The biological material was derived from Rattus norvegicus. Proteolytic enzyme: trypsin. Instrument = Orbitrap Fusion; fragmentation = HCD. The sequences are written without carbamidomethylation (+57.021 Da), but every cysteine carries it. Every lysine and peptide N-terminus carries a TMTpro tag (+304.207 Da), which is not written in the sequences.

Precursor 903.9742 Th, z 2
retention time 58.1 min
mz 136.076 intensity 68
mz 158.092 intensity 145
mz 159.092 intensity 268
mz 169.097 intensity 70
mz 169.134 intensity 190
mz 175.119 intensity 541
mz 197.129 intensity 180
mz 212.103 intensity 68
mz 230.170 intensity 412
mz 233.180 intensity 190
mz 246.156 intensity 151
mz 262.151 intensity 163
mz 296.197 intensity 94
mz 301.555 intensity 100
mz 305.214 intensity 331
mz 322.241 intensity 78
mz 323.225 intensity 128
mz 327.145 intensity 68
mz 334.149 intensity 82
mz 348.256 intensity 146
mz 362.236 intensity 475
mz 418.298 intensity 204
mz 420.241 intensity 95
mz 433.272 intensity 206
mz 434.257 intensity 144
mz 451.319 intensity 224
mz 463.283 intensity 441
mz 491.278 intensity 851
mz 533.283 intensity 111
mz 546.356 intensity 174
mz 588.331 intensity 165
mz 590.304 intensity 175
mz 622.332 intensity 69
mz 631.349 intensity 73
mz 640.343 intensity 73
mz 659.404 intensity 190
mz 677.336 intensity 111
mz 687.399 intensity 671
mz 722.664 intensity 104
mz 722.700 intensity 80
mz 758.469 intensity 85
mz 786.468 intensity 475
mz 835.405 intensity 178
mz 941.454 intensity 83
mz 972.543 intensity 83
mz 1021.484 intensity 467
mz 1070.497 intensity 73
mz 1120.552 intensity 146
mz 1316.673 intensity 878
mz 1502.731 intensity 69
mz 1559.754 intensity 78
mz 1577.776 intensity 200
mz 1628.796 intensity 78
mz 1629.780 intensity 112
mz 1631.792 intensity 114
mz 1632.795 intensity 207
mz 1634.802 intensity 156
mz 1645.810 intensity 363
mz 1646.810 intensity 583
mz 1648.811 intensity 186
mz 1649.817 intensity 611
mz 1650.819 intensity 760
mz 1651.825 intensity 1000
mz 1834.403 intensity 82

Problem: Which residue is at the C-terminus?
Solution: Arginine [R].

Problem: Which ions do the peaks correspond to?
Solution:
175.12  y1
246.16  y2
533.28  y4
590.30  y5
677.34  y6
835.41  y8
1021.48  y9
1120.55  y10
1316.67  y12
362.24  b1
491.28  b2
588.33  b3
687.40  b4
786.47  b5
972.54  b6
158.09  y1-NH3
463.28  a2
659.40  a4
758.47  a5
169.13  int(PV-CO)
197.13  int(PV)
296.20  int(PVV)
640.34  int(PVVWSA)
159.09  immonium W
305.21  intact tag

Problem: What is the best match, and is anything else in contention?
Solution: GEPVVWSASGWTAR
Chance of being right: 99%

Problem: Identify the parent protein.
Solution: Peptide deformylase (Pdf, F1LVY9), residues 185 to 198.

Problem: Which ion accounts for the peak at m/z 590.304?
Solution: m/z 590.304 is due to y5, that is, the last 5 residues (GWTAR), charge 1+.